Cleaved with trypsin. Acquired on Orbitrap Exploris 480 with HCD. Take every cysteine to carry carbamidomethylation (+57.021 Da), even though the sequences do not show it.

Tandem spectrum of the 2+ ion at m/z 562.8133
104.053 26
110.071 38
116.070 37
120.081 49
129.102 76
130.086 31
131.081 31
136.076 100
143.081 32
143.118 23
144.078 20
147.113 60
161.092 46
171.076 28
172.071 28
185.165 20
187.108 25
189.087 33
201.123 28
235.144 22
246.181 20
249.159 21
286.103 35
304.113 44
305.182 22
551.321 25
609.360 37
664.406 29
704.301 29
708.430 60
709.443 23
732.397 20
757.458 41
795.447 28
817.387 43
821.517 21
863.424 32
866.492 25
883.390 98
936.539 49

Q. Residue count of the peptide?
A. It has 10 residues.

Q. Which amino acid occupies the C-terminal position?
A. K, lysine.

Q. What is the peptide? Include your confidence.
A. {"STDIVYTVVK": "high"}

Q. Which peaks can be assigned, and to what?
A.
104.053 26 ?
110.071 38 ?
116.070 37 ?
120.081 49 ?
129.102 76 y1-H2O
130.086 31 y1-NH3
131.081 31 ?
136.076 100 imm Y
143.081 32 ?
143.118 23 ?
144.078 20 ?
147.113 60 y1
161.092 46 a2
171.076 28 b2-H2O
172.071 28 ?
185.165 20 ?
187.108 25 ?
189.087 33 b2
201.123 28 internal-TV
235.144 22 ?
246.181 20 y2
249.159 21 ?
286.103 35 b3-H2O
304.113 44 b3
305.182 22 y5 2+
551.321 25 ?
609.360 37 y5
664.406 29 ?
704.301 29 ?
708.430 60 y6
709.443 23 ?
732.397 20 ?
757.458 41 ?
795.447 28 ?
817.387 43 ?
821.517 21 y7
863.424 32 ?
866.492 25 ?
883.390 98 ?
936.539 49 y8

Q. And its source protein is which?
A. Uncharacterized protein (EAJ06_05055, A0A4V1YVS7, Bacteroides intestinalis), residues 38 to 47 (shared; other genes: 2).